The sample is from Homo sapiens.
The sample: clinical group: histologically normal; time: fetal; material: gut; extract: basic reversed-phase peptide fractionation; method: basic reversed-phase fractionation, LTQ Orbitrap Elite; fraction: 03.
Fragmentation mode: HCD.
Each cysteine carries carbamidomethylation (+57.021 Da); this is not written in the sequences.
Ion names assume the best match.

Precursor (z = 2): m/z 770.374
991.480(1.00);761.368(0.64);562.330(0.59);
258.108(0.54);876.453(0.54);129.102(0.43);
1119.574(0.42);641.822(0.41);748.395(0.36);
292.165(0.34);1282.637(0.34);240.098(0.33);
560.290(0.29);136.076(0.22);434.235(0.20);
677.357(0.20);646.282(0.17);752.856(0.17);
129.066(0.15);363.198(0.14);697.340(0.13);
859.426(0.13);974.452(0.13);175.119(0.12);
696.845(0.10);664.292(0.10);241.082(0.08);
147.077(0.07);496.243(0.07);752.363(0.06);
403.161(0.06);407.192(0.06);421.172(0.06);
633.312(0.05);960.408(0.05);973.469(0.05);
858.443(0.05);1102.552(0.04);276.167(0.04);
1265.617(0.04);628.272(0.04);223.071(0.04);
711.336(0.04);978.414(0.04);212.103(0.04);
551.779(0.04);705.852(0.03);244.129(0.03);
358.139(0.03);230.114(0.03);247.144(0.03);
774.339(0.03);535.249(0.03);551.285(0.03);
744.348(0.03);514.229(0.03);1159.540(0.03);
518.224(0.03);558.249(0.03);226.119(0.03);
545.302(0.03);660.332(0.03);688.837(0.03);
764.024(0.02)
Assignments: y1 +R (175.12), y2 +T (276.17), y3 +S (363.20), y4 +A (434.24), y5 +K (562.33), y6 +D (677.36), y7 +A (748.40), y8 +Q (876.45), y9 +D (991.48), y9++ (496.24), y10 +K (1119.57), y10++ (560.29), y11 +Y (1282.64), y11++ (641.82), y12++ +Q (705.85), b2 +EQ (258.11), b3 +Y (421.17), b5 +KD (664.29), b8 +QAD (978.41), y5-NH3 (545.30), y6-NH3 (660.33), y8-H2O (858.44), y8-NH3 (859.43), y9-H2O (973.47), y9-NH3 (974.45), y10-NH3 (1102.55), y10-H2O++ (551.29), y10-NH3++ (551.78), y11-NH3 (1265.62), y11-NH3++ (633.31), y12-H2O++ (696.85), y12-NH3++ (697.34), b2-H2O (240.10), b2-NH3 (241.08), b3-H2O (403.16), b5-H2O (646.28), b6-H2O (774.34), b8-H2O (960.41), b10-H2O (1159.54), a2 (230.11), precursor-H2O++ (761.37), internal KD (244.13), internal YK (292.17), internal YKD (407.19), internal QYKD (535.25), immonium Y (136.08)
Candidates, best first:
1. EQYKDQADKASTR, probability 0.99
PTMs: none
Theoretical neutral mass: 1538.7325 Da
Intensity explained: 87%
Cleavages seen: 12 of 12
Protein: Myosin-9 (MYH9, P35579)
Protein's organism: Homo sapiens
Residues whose order the peaks leave open: none